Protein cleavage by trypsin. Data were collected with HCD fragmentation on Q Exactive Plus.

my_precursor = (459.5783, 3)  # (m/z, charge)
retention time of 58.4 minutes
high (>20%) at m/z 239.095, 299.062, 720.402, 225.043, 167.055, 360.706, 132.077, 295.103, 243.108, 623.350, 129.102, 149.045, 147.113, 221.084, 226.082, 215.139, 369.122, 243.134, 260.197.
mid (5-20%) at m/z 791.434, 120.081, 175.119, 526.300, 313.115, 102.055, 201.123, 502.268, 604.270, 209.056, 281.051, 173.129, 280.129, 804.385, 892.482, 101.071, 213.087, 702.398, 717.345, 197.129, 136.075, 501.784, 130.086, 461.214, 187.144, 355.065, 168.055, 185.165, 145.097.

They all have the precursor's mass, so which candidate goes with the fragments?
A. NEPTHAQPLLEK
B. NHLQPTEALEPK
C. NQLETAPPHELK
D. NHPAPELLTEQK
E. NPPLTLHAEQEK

Chosen: C (NQLETAPPHELK). b and y ions with a match: 1 for A, 1 for B, 9 for C, 1 for D and 1 for E.

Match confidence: 99%
Fragment annotation: y1 = 147.113, y2 = 260.197, y4 = 526.300, y5 = 623.350, y6 = 720.402, y6^2 = 360.706, y7 = 791.434, y8 = 892.482, b2 = 243.108, y1-H2O = 129.102, y1-NH3 = 130.086, y6-H2O = 702.398, y9-H2O^2 = 502.268, b2-NH3 = 226.082, int(PPHE) = 461.214, imm Q = 101.071, imm E = 102.055